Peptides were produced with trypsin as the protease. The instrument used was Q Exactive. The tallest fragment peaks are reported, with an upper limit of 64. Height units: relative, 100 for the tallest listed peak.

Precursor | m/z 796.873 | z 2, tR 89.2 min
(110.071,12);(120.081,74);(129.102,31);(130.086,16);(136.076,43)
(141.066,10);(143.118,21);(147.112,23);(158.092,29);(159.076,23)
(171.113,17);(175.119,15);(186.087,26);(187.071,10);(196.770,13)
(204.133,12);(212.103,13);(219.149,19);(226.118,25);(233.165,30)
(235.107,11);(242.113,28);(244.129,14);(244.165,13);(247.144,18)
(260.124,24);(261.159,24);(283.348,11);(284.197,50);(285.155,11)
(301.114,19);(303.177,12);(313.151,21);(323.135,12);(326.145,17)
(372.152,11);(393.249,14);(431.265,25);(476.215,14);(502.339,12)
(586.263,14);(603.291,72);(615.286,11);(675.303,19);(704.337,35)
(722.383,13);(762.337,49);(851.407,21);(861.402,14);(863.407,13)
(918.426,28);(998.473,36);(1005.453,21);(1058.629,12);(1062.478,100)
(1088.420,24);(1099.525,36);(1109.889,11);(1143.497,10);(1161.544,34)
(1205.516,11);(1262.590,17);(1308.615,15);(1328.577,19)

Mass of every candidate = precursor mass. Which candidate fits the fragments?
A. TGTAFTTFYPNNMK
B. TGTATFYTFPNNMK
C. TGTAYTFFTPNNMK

C: TGTAYTFFTPNNMK. Matched fragment ions of the b and y series: 5 for A, 7 for B and 9 for C.

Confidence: 0.98
Fragment assignments: [(147.112, "y1"), (603.291, "y5"), (704.337, "y6"), (851.407, "y7"), (998.473, "y8"), (1099.525, "y9"), (1262.590, "y10"), (159.076, "b2"), (260.124, "b3"), (129.102, "y1-H2O"), (130.086, "y1-NH3"), (586.263, "y5-NH3"), (141.066, "b2-H2O"), (242.113, "b3-H2O"), (313.151, "b4-H2O"), (476.215, "b5-H2O"), (326.145, "PNN internal"), (120.081, "immonium F"), (136.076, "immonium Y")]